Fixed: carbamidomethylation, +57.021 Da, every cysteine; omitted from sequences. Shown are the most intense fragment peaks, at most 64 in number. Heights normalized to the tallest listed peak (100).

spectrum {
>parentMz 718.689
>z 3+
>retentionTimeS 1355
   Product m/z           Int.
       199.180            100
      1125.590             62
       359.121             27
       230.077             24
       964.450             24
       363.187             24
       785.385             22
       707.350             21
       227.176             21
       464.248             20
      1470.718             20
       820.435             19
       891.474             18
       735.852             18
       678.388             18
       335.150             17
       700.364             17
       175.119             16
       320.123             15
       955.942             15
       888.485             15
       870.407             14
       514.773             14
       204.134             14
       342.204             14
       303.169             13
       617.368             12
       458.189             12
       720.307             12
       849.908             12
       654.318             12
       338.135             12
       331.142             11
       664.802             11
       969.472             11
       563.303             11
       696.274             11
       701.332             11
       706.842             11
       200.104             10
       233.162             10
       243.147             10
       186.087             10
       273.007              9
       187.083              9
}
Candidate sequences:
1. IIDNEVCNAPHALSGTVTDK (99%)
Chemical formula: C90H148N26O33S
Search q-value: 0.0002
Precursor neutral mass: 2153.045 Da
Fragment ions: internal NA 186.087, a2 199.180, b2 227.176, internal DN 230.077, b3 342.204, internal DNE 359.121, y3 363.187, internal DNEV 458.189, y10++ 514.773, y5 563.303, y7 707.350, y14++ 735.852, y15++ 785.385, y8 820.435, y16++ 849.908, y9 891.474, y18-NH3++ 955.942, y18++ 964.450, y11 1125.590, y14 1470.718

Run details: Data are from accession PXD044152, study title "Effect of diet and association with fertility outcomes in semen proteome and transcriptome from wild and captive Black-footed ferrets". Organism(s): Mustela nigripes. Experimental condition: material: semen (pooled by diet group); method: C18 nanoLC 60 min, Orbitrap Exploris 480, data-dependent acquisition. The protease here was trypsin.